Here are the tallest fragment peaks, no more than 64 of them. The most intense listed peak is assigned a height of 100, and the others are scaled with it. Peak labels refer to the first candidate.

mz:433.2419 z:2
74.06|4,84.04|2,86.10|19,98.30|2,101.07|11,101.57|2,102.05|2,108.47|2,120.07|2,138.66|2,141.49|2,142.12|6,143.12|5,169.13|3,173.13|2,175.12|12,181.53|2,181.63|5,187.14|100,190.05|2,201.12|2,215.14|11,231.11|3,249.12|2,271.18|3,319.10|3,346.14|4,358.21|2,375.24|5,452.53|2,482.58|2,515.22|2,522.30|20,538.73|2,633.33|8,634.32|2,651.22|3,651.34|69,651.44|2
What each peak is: 187.14 (a(2)) | 651.34 (y(5)) | 522.30 (y(4)) | 86.10 (Imm-L/I) | 175.12 (y(1)) | 215.14 (b(2)) | 633.33 (y(5)-H2O) | 375.24 (y(3)) | 74.06 (a(1)) | 271.18 (y(2)-NH3) | 102.05 (Imm-E) | 358.21 (y(3)-NH3) | 173.13 (int SL-CO) | 634.32 (y(5)-NH3) | 201.12 (int SL) | 84.04 (Imm-E-H2O)
Rank 1: TIEFSLR - 95%
Modifications: none | Formula: C39H64N10O12 | Matched intensity: 80% | Observed mass: 864.469 Da | Residues whose order the peaks leave open: T1-I2, S5-L6

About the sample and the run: Sample from Arabidopsis thaliana. Sample details: genotype: DCS2 overexpression (YFP tag); treatment: immunoprecipitation bait DCS2 (YFP tag). Digestion enzyme: trypsin. How were the spectra acquired? On Orbitrap Fusion, using HCD.